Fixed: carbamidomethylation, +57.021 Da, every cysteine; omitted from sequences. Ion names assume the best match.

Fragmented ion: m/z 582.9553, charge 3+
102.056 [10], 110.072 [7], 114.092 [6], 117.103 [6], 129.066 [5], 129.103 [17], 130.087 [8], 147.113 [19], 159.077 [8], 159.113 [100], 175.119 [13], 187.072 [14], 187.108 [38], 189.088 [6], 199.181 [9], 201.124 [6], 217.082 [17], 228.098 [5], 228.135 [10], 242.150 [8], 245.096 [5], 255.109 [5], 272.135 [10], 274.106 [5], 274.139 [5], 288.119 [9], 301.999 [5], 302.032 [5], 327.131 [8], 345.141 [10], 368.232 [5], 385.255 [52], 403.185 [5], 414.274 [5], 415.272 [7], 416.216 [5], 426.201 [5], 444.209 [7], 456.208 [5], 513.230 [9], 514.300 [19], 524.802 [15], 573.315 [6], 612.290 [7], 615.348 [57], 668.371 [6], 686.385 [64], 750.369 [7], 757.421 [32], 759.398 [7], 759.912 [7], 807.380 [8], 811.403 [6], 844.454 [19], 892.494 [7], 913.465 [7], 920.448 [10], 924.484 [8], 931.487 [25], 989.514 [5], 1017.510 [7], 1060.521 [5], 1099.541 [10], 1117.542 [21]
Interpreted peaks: 175.119 -> y1 +R; 385.255 -> y3 +PI; 514.300 -> y4 +E; 615.348 -> y5 +T; 686.385 -> y6 +A; 757.421 -> y7 +A; 844.454 -> y8 +S; 931.487 -> y9 +S; 1060.521 -> y10 +E; 1117.542 -> y11 +G; 187.108 -> b2 +SV; 274.139 -> b3 +S; 403.185 -> b4 +E; 368.232 -> y3-NH3; 668.371 -> y6-H2O; 1099.541 -> y11-H2O; 456.208 -> b5-H2O; 513.230 -> b6-H2O; 159.113 -> a2; 129.066 -> int(AG); 159.077 -> int(SA); 187.072 -> int(GE); 189.088 -> int(SE-CO); 217.082 -> int(SE); 228.135 -> int(AGV); 274.106 -> int(GES); 288.119 -> int(SEA); 345.141 -> int(SEAG); 102.056 -> E immonium
Leading candidate: SVSEAGVGESSAATEPIR - 99%
PTMs: none | Bond coverage: 13 of 17 | Source protein: Myomesin-3 (MYOM3, Q5VTT5) | Taxon: Homo sapiens | Residues the ladder does not order: S1-V2, A5-V7, P16-I17

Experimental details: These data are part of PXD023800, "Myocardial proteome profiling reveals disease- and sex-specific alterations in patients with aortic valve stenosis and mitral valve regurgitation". Material from Homo sapiens was analysed. Conditions of this sample: run type: pooled QC; method: Q Exactive HF-X, label-free data-dependent acquisition, unfractionated. Digestion protease: trypsin. Fragmentation = HCD.